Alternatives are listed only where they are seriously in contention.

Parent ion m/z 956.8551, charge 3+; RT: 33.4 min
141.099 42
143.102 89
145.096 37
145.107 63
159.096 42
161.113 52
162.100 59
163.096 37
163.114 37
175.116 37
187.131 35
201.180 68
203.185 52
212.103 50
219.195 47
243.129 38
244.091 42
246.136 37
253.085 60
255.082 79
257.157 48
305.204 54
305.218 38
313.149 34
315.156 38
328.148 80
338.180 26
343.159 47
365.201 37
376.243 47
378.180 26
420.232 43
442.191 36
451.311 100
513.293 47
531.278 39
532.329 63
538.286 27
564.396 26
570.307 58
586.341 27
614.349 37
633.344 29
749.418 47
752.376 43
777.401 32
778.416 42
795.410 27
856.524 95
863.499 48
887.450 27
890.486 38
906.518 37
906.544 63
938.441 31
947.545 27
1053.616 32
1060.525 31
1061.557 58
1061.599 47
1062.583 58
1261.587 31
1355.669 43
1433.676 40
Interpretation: [iTRAQ8plex]-AHTYLGNPTNEAEIFPNMLK[iTRAQ8plex]
Estimated confidence: 90%
Theoretical neutral mass: 2867.5101 Da
Bonds covered: 10 of 19
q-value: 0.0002
Protein: Acetolactate synthase (Ahy_A08g041222, A0A445C208)
Residues: 580-599
Protein's organism: Arachis hypogaea
Precursor neutral mass: 2867.543 Da
Order not fixed by the main ion series: G6-N7, P8-I14, P16-M18
Annotated peaks: {"257.157": "b2^2", "376.243": "b1", "451.311": "y1", "513.293": "b2", "531.278": "b7^2", "564.396": "y2", "614.349": "b3", "749.418": "a4", "777.401": "b4", "890.486": "b5", "906.544": "y5", "1053.616": "y6", "1061.557": "b7", "1355.669": "b10-H2O"}

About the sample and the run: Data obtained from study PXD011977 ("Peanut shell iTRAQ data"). This one is from Arachis hypogaea. Conditions of this sample: run type: fraction series; material: shell; extract: high-pH reversed-phase peptide fraction; itraq channels: mixed treatment conditions. The proteins were cleaved with trypsin. Data acquired on TripleTOF 5600.